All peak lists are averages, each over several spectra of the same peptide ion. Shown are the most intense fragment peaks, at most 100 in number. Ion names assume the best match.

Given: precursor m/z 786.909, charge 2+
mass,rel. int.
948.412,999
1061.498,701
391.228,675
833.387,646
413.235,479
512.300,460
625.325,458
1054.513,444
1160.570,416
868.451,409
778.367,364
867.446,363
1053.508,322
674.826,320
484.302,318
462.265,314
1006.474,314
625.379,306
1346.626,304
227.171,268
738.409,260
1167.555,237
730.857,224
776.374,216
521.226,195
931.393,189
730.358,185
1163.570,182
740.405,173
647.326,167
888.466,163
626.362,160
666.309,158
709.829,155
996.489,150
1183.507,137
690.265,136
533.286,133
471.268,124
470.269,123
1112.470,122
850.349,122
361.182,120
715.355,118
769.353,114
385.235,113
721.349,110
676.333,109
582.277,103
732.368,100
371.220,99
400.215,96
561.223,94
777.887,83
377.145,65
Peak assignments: 227.171 b2; 385.235 a4; 413.235 b4; 484.302 a5; 512.300 b5; 533.286 y5; 625.379 b6; 647.326 y6; 721.349 y14-H2O++; 730.358 y14++; 730.857 y14++ isotope; 740.405 b7; 776.374 y7; 777.887 prec-H2O++; 833.387 y8; 931.393 y9-NH3; 948.412 y9; 1061.498 y10; 1160.570 y11; 1346.626 y13
Possible sequences: {"ILGEVLDGENDALSK": "high, 99%"}
Modified residues: none
Elemental formula: C67H113N17O26
Explained intensity: 47%
Bonds covered: 9 of 14
Order not fixed by the main ion series: G3-E4, D11-K15

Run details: The sample originates from Zea mays. MS/MS fragmentation: CID.